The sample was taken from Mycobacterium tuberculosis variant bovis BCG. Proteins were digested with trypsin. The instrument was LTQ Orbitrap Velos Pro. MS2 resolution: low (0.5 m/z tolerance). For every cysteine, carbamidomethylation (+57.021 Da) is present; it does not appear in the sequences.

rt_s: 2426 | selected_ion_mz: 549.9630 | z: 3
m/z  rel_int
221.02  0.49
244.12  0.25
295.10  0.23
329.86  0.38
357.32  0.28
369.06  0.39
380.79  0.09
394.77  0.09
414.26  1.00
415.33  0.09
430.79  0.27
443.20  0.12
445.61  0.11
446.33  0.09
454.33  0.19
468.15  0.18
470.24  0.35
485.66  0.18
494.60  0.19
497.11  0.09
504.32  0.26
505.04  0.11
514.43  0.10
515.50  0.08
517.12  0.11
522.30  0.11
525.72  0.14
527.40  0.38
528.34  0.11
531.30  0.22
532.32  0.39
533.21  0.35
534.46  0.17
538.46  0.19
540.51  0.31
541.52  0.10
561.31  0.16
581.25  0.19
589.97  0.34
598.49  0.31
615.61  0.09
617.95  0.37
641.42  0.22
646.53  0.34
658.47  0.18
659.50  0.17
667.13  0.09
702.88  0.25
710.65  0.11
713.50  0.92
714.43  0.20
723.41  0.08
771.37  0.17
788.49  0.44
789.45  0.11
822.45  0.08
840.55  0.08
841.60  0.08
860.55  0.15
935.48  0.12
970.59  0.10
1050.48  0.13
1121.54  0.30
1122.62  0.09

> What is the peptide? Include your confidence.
{"IDLQGNFFDAIGLPK": 0.99}

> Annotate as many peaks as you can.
{"y2": 244.12, "y3": 357.32, "b7²⁺": 394.77, "y4": 414.26, "y4 M+1": 415.33, "y8²⁺": 430.79, "b4": 470.24, "y9²⁺": 504.32, "b9²⁺": 525.72, "y5": 527.40, "y5 M+1": 528.34, "b10²⁺ or y10²⁺": 561.31, "y11²⁺": 589.97, "y6": 598.49, "b11²⁺": 617.95, "b6": 641.42, "b12²⁺": 646.53, "b13²⁺": 702.88, "y13²⁺": 710.65, "y7": 713.50, "y7 M+1": 714.43, "b7": 788.49, "b7 M+1": 789.45, "y8": 860.55, "b8": 935.48, "b9": 1050.48, "b10": 1121.54, "b10 M+1": 1122.62}

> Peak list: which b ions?
b4, b6, b7, b8, b9, b10, b11, b12 and b13.

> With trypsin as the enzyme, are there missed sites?
None.